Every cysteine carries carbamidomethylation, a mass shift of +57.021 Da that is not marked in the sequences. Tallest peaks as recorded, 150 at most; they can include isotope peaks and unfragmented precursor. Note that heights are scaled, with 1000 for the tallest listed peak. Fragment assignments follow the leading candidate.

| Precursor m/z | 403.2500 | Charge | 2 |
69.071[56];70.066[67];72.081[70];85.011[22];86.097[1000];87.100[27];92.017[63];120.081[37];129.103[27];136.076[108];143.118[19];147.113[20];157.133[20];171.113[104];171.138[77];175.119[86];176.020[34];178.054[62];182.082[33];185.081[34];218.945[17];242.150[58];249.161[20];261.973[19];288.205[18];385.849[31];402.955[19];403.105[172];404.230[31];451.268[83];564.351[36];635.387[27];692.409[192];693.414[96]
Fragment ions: 175.12 -> y1+ | 288.21 -> y2+ | 451.27 -> y3+ | 564.35 -> y4+ | 635.39 -> y5+ | 692.41 -> y6+ | 171.11 -> b2+ | 242.15 -> b3+ | 143.12 -> a2+ | 86.10 -> Imm-L/I | 136.08 -> Imm-Y | 87.10 -> Imm-L/I 13C | 693.41 -> y6+ 13C
Putative IDs:
1) IGALYIR (99%)
Elemental formula: C38H64N10O9
Matched intensity: 67%
Cleavages seen: 6 of 6
From protein: Selenocysteine lyase (SCLY, Q96I15)
Residues: 265-271
Observed mass: 804.485 Da
Order taken from the database: none

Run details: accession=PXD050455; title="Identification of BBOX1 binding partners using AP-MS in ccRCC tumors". Source species: Homo sapiens. Sample details: material: cell-derived xenograft tumor; extract: HA-agarose immunoprecipitate, tryptic digest. The sample was digested using trypsin. Run on Q Exactive HF, fragmented with HCD.